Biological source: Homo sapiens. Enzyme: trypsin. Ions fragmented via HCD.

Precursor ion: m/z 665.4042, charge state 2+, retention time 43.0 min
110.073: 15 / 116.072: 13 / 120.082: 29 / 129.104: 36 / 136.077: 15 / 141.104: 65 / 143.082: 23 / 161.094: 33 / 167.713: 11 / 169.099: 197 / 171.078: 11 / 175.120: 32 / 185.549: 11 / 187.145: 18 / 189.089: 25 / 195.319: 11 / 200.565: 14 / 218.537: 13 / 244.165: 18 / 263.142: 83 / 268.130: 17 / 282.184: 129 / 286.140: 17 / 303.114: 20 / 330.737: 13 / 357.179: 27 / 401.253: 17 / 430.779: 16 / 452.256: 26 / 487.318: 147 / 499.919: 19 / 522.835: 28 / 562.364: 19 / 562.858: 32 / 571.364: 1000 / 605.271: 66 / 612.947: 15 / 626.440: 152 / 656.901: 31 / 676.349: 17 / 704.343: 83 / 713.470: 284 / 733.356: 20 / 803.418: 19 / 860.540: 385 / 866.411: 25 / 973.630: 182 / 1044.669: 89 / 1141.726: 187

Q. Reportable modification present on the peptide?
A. No, nothing to report.

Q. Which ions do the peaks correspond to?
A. {"120.082": "immonium F", "141.104": "int PA-CO", "161.094": "a2", "169.099": "int PA", "171.078": "b2-H2O", "175.120": "y1", "189.089": "b2", "268.130": "b3-H2O", "282.184": "int PAL", "286.140": "b3", "357.179": "b4", "430.779": "y7 2+", "452.256": "b5-H2O", "487.318": "y8 2+", "522.835": "y9 2+", "562.364": "y10-H2O 2+", "562.858": "y10-NH3 2+", "571.364": "y10 2+", "626.440": "y5", "656.901": "p-NH3 2+", "713.470": "y6", "860.540": "y7", "973.630": "y8", "1044.669": "y9", "1141.726": "y10"}

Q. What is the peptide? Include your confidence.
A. STPALFSPKLLR, probability 0.99

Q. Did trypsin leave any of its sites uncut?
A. Uncut after K9; total 1.

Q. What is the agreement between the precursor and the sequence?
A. Expected m/z 665.3981; deviation +9.2 ppm.